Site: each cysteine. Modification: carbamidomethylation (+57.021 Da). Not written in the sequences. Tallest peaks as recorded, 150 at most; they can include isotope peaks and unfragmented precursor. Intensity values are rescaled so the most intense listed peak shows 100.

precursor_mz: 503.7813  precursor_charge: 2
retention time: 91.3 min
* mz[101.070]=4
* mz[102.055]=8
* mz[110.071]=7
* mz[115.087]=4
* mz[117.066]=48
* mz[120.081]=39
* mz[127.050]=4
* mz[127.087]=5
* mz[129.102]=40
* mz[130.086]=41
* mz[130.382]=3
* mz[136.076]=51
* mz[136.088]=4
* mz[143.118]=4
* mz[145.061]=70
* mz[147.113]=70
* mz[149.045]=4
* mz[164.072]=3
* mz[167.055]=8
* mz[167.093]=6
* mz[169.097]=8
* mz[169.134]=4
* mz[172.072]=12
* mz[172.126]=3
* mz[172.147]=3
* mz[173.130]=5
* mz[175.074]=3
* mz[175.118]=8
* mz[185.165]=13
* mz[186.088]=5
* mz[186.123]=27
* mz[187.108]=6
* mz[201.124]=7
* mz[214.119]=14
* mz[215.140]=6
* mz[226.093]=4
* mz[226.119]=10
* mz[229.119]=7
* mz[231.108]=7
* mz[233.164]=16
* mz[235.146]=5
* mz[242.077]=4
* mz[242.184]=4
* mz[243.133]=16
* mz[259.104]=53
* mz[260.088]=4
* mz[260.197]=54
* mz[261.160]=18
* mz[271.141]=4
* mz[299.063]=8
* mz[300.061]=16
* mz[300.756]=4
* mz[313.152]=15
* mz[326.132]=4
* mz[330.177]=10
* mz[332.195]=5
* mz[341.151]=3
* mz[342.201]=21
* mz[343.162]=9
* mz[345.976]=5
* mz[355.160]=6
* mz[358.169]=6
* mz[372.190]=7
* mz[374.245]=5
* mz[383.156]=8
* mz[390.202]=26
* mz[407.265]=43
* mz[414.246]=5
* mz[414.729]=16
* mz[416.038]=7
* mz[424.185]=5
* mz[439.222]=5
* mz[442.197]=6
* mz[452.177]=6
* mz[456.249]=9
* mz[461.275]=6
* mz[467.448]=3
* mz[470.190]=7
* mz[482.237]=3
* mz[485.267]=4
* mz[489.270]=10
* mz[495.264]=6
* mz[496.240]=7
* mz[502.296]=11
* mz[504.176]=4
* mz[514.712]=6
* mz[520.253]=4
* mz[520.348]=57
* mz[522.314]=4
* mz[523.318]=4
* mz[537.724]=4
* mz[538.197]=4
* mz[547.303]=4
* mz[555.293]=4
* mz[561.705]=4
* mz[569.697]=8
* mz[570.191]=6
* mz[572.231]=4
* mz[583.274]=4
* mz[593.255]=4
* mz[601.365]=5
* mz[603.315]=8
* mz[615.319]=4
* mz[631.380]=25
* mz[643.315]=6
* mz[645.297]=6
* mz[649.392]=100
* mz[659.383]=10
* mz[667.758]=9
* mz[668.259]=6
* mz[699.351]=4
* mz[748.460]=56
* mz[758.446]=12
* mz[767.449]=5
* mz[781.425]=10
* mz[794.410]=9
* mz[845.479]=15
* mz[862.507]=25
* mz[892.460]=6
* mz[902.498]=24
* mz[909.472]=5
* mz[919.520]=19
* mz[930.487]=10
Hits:
1. SGNVELFIK, probability 0.99
Elemental formula: C46H75N11O14; Intensity explained: 66%; Observed mass: 1005.548 Da
Interpreted peaks:
- y5, 649.392
- y1, 147.113
- b2, 145.061
- y4, 520.348
- y6, 748.460
- y2, 260.197
- b3, 259.104
- a2, 117.066
- y3, 407.265
- y1-NH3, 130.086
- y1-H2O, 129.102
- imm. F, 120.081
- int(NV-CO), 186.123
- int(ELF), 390.202
- y7, 862.507
- y5-H2O, 631.380
- y8-NH3, 902.498
- int(VEL), 342.201
- y8, 919.520
- int(LF), 261.160
- int(LF-CO), 233.164
- int(EL), 243.133
- y7-NH3, 845.479
- int(NV), 214.119
- int(GN), 172.072
- a4, 330.177
- int(VELF), 489.270
- int(NVE), 343.162
- imm. E, 102.055
- b5-NH3, 470.190
- a3, 231.108
- int(VE), 229.119
- int(ELF-H2O), 372.190
- int(VE-CO), 201.124
- int(EL-CO), 215.140
- prec-NH3^2, 495.264
- b4, 358.169
- int(LFI), 374.245
- b6-NH3, 583.274
- int(GNV), 271.141
- b2-H2O, 127.050
- b3-NH3, 242.077

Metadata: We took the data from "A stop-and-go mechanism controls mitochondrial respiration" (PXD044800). Sample: Saccharomyces cerevisiae. Recorded for this sample: material: mitochondria. Protein cleavage by trypsin. The instrument used was Orbitrap Exploris 480.